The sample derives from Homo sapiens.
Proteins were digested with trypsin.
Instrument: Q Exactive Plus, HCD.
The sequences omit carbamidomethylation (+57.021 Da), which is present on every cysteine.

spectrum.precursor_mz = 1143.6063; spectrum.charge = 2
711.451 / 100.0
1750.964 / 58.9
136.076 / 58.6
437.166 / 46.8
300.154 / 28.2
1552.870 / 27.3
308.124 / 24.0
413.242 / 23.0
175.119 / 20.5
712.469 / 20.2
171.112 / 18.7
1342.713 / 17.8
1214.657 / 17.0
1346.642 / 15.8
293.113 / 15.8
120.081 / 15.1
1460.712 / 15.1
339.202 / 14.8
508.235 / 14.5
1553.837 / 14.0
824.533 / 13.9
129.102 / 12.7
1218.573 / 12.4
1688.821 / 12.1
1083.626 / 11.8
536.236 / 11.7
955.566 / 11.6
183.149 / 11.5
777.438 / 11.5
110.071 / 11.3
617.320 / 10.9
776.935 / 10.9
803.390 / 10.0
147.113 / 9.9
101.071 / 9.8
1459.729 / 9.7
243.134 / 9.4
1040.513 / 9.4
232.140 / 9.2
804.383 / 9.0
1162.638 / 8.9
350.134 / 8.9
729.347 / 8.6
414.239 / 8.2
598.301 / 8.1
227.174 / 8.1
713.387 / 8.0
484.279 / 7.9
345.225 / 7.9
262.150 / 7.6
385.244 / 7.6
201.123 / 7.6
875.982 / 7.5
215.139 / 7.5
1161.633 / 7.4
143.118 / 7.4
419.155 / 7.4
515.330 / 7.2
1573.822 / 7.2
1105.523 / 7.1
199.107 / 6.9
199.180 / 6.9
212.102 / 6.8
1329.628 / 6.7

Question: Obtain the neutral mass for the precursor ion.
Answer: In daltons, 2285.198, from (m/z − 1.00728) × 2.

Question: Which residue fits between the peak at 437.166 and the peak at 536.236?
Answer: Taking the difference yields 99.070, in agreement with valine (V), residue mass 99.068.

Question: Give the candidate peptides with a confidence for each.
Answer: SGYEVPTPIQMQMIPVGLLGR
P(correct): 99%

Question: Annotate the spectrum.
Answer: Q immonium 101.071, Y immonium 136.076, int GL-CO 143.118, int GL 171.112, y1 175.119, int PT 199.107, int LL-CO 199.180, int LL 227.174, y2 232.140, int YE 293.113, b3 308.124, int PIQ 339.202, y3 345.225, int GYE 350.134, b4-H2O 419.155, b4 437.166, y5 515.330, b5 536.236, int PIQMQ 598.301, y7 711.451, int PIQMQM 729.347, y14++ 776.935, y14++ 13C 777.438, y8 824.533, y16++ 875.982, y9 955.566, y10 1083.626, y11 1214.657, y12 1342.713, y14 1552.870, y16 1750.964

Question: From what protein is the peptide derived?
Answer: Probable ATP-dependent RNA helicase DDX59 (DDX59, Q5T1V6), residues 221 to 241.

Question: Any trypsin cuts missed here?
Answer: None.

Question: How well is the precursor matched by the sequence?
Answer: By calculation the m/z is 1143.6029, which means an error of +3.0 ppm.

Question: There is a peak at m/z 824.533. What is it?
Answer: That peak, m/z 824.533, is y8: the last 8 residues (IPVGLLGR), charge 1+.